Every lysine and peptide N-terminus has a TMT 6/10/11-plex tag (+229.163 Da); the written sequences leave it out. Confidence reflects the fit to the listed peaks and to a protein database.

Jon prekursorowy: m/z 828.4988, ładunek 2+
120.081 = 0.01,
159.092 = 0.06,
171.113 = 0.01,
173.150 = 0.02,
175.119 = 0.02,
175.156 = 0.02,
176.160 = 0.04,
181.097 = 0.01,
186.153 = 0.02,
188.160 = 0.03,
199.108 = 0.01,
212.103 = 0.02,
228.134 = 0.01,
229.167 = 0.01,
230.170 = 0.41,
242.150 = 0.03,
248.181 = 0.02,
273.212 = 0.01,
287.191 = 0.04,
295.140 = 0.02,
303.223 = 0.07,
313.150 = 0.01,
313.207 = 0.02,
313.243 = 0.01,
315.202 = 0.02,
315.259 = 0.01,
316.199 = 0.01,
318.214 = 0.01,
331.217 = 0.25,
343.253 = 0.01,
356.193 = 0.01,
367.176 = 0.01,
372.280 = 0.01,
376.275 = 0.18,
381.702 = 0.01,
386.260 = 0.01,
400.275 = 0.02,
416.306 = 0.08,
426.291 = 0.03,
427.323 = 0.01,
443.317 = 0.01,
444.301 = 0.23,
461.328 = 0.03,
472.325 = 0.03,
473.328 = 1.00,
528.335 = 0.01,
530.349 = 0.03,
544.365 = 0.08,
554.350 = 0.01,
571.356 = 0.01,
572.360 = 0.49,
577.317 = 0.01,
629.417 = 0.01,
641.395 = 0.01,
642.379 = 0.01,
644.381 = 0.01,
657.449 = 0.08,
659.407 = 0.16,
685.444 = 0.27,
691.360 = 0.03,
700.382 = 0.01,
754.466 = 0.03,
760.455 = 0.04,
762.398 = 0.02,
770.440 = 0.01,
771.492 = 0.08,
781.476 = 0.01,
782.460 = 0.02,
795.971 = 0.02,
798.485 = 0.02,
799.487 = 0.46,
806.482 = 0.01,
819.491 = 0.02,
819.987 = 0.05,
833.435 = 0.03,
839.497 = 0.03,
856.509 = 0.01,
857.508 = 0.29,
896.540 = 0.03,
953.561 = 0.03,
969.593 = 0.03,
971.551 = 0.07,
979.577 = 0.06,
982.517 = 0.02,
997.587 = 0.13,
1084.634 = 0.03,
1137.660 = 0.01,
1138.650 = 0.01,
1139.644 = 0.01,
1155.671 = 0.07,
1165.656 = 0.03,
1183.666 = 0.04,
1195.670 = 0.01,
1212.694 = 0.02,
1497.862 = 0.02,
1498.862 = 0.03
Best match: TIQLNPTWPK
Reliability: firm, 99%
Alternatives: none found
Modified residues: only the fixed ones | Formula: C72[13C]8H128N16[15N]2O19 | Calculated monoisotopic mass: 1654.9812 Da | Error: +1.1 ppm | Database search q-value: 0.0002 | Protein: Stress-induced-phosphoprotein 1 (Stip1, Q9VPN5) | Observed mass: 1654.983 Da | Order not fixed by the main ion series: none
Ions assigned:
imm W: 159.092
internal PT-CO: 171.113
internal PT-H2O: 181.097
internal PT: 199.108
internal NP: 212.103
internal LN: 228.134
whole tag: 230.170
internal IQ: 242.150
internal NPT-H2O: 295.140
a1+: 303.223
internal NPT: 313.150
b1+: 331.217
internal QLN: 356.193
y1+: 376.275
a2+: 416.306
b2-H2O+: 426.291
b2+: 444.301
y2+: 473.328
a3+: 544.365
b3-H2O+: 554.350
b3+: 572.360
y3-H2O+: 641.395
y3-NH3+: 642.379
a4+: 657.449
y3+: 659.407
b4+: 685.444
y4+: 760.455
a5+: 771.492
b5-H2O+: 781.476
b5-NH3+: 782.460
b5+: 799.487
precursor-H2O++: 819.491
precursor-NH3++: 819.987
y5-H2O+: 839.497
y5+: 857.508
b6+: 896.540
a7+: 969.593
y6+: 971.551
b7-H2O+: 979.577
b7+: 997.587
y7+: 1084.634
a8+: 1155.671
b8-H2O+: 1165.656
b8+: 1183.666
y8-NH3+: 1195.670
y8+: 1212.694

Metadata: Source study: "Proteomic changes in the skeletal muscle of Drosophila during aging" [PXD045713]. The sample material stems from Drosophila melanogaster. Recorded for this sample: run type: fraction series; strain: w1118; material: thorax (skeletal muscle), male; mixed conditions: age 1 week and 8 weeks; fraction: 10. The protease used was trypsin. Acquired on Orbitrap Fusion with HCD.